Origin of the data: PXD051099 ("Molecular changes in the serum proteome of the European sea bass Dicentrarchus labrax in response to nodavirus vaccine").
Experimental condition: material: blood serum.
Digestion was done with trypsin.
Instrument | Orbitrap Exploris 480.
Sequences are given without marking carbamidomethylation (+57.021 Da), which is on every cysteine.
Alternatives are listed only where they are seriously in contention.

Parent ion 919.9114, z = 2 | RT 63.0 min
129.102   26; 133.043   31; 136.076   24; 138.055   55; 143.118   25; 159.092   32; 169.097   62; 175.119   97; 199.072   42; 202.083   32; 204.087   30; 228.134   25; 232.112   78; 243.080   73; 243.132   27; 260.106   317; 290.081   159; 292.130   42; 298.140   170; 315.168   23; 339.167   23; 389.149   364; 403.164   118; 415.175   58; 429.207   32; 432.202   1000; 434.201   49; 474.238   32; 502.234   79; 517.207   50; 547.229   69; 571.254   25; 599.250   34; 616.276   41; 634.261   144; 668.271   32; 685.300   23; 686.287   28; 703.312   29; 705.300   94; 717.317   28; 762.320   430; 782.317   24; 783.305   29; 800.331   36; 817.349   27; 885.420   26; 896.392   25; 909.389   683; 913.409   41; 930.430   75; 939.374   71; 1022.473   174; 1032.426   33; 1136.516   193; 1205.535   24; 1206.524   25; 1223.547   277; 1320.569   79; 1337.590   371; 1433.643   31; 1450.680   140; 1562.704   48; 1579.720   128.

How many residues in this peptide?
Peptide length = 16 residues.

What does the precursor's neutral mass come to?
Computed: 1837.808 Da. Method: (m/z − 1.00728) × 2.

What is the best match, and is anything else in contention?
  VCELNSNIFGASDPCR (99%)

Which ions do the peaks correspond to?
[(175.119, "y1"), (432.202, "y3"), (547.229, "y4"), (634.261, "y5"), (705.300, "y6"), (762.320, "y7"), (909.389, "y8"), (1022.473, "y9"), (1136.516, "y10"), (1223.547, "y11"), (1337.590, "y12"), (1450.680, "y13"), (1579.720, "y14"), (260.106, "b2"), (389.149, "b3"), (502.234, "b4"), (616.276, "b5"), (703.312, "b6"), (817.349, "b7"), (930.430, "b8"), (415.175, "y3-17"), (1205.535, "y11-18"), (1206.524, "y11-17"), (1320.569, "y12-17"), (1433.643, "y13-17"), (1562.704, "y14-17"), (599.250, "b5-17"), (685.300, "b6-18"), (686.287, "b6-17"), (800.331, "b7-17"), (913.409, "b8-17"), (232.112, "a2"), (474.238, "a4"), (202.083, "internal-NS"), (228.134, "internal-LN"), (243.132, "internal-EL"), (290.081, "internal-CE"), (315.168, "internal-LNS"), (403.164, "internal-CEL"), (429.207, "internal-LNSN"), (517.207, "internal-CELN"), (133.043, "Imm-C(cam)")]

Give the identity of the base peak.
m/z 432.202 corresponds to y3, i.e. the last 3 residues (PCR), charge 1+.

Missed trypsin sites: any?
It has none.